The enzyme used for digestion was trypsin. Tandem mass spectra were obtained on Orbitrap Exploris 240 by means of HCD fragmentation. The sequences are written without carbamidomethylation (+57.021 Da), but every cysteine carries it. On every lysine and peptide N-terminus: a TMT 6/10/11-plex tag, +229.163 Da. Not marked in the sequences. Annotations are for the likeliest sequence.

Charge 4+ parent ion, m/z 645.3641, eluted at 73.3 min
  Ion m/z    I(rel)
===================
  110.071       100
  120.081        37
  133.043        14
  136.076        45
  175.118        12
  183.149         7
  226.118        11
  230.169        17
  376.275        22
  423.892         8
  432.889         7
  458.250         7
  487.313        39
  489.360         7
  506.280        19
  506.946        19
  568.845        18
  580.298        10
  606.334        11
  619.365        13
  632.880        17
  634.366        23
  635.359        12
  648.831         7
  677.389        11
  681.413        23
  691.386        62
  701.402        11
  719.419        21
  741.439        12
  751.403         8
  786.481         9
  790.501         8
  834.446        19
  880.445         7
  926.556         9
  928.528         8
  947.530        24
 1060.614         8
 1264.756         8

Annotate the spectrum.
110.071 immonium H
120.081 immonium F
136.076 immonium Y
175.118 y(1)
230.169 intact tag
487.313 b(5)²⁺
506.946 b(9)³⁺
568.845 b(6)²⁺
606.334 y(6)
634.366 b(7)²⁺
677.389 b(14)³⁺
691.386 b(8)²⁺
719.419 y(7)
751.403 b(9)-NH3²⁺
834.446 y(8)
947.530 y(9)
1060.614 y(10)

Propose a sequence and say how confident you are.
TKVADYMNHLIDIGVAGFR
Conf.: strong
Also possible: none found